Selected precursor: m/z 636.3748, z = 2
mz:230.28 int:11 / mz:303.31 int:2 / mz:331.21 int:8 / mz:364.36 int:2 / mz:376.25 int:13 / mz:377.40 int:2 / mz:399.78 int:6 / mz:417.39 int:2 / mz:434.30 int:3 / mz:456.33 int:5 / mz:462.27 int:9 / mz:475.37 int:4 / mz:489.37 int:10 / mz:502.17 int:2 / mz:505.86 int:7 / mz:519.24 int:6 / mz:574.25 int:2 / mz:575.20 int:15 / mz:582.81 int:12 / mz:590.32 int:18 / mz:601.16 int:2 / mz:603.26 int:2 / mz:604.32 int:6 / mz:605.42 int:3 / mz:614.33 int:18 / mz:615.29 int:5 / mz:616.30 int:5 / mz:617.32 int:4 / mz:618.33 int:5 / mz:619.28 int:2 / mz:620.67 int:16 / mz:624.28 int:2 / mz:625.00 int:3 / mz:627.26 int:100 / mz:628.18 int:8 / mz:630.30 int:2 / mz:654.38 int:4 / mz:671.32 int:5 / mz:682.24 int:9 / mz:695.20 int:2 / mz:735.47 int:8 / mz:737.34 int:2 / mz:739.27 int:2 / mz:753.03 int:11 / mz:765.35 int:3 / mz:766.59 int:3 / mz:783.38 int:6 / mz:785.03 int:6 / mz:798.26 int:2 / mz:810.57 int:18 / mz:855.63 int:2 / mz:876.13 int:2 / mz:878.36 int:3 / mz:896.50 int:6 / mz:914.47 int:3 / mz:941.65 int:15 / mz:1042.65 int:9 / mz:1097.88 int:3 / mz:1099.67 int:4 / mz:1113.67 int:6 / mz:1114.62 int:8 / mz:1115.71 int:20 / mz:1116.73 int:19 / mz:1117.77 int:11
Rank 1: [TMT6plex]-TMGYTLK[TMT6plex]
Confidence: 0.99
PTMs: a TMT 6/10/11-plex tag on the N-terminus and a TMT 6/10/11-plex tag on K7
Elemental formula: C52[13C]8H100N10[15N]2O15S
Calculated monoisotopic mass: 1270.7361 Da
Precursor mass error: -0.8 ppm
Organism: Paratrimastix pyriformis
Stretches of unproven order: none
Ions assigned: 303.31: a1; 331.21: b1; 376.25: y1; 434.30: a2; 462.27: b2; 489.37: y2; 519.24: b3; 590.32: y3; 627.26: parent-H2O++; 654.38: a4; 682.24: b4; 735.47: y4-H2O; 765.35: b5-H2O; 783.38: b5; 810.57: y5; 878.36: b6-H2O; 896.50: b6; 941.65: y6

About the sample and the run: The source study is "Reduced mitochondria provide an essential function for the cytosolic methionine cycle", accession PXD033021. The specimen is from Paratrimastix pyriformis. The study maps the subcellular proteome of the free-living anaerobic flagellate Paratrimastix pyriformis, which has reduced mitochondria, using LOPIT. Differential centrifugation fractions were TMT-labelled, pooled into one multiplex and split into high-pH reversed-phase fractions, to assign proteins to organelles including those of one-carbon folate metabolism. Sample conditions: material: cells; tmt channels: differential centrifugation subcellular fractions (LOPIT). Proteolytic enzyme: trypsin. Fragmentation was carried out by CID, with Orbitrap Fusion as the instrument. The fragment scans are low resolution (about ±0.5 m/z).